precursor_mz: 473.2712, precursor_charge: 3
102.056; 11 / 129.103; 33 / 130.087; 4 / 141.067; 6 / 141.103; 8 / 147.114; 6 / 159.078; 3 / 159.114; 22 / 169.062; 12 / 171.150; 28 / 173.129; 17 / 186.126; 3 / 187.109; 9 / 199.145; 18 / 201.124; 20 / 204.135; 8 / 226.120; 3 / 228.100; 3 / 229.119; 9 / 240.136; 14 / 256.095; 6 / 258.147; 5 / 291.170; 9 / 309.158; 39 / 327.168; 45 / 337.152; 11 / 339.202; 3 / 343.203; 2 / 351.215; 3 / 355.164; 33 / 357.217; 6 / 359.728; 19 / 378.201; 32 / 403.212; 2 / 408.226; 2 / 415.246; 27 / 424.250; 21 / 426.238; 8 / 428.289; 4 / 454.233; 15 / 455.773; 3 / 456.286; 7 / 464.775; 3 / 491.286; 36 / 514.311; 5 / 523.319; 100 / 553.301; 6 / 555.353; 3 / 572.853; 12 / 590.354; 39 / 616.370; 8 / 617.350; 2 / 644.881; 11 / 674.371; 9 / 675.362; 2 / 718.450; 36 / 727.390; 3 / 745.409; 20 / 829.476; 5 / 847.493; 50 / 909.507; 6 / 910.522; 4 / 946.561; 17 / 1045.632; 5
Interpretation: EGSVVVEKVLSSGK (high, 99%)
Mods: none
Monoisotopic mass: 1416.7824 Da
Explained intensity: 74%
Cleavages seen: 13 of 13
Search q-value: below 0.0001
Precursor neutral mass: 1416.792 Da
Order taken from the database: none
Fragment matches:
a1: 102.06
y1-H2O: 129.10
y1-NH3: 130.09
y1: 147.11
a2: 159.08
b2-H2O: 169.06
VV-CO internal: 171.15
y2-H2O: 186.13
y2-NH3: 187.11
VV internal: 199.15
y2: 204.14
VE internal: 229.12
EK-H2O internal: 240.14
b3-H2O: 256.10
EK internal: 258.15
y3: 291.17
VEK-H2O internal: 339.20
y7-NH3²⁺: 351.22
b4-H2O: 355.16
VEK internal: 357.22
y7²⁺: 359.73
y4: 378.20
y8-H2O²⁺: 415.25
y8²⁺: 424.25
KVLS internal: 428.29
b5-H2O: 454.23
VVEK internal: 456.29
y9-H2O²⁺: 464.78
y5: 491.29
y10-H2O²⁺: 514.31
y10²⁺: 523.32
b6-H2O: 553.30
y11²⁺: 572.85
y6: 590.35
y12²⁺: 616.37
y13²⁺: 644.88
y7: 718.45
y8-H2O: 829.48
y8: 847.49
b9-H2O: 909.51
y9: 946.56
y10: 1045.63
Probable second peptide in the scan: SLAGTIMPR (2+), giving b2 201.12, y3 403.21, y5 617.35, y6 674.37, y7 745.41

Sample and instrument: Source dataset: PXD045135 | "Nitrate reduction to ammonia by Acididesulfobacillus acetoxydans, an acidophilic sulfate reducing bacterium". The specimen is from Acididesulfobacillus acetoxydans. The sample: strain: DSM 29876; material: cells; medium: anoxic basal medium with glycerol and yeast extract; time: mid-exponential phase; treatment: nitrate as electron acceptor (20 mM nitrate). Enzymatic digestion was performed using trypsin. Fragment spectra were generated by HCD and measured on Orbitrap Exploris 480.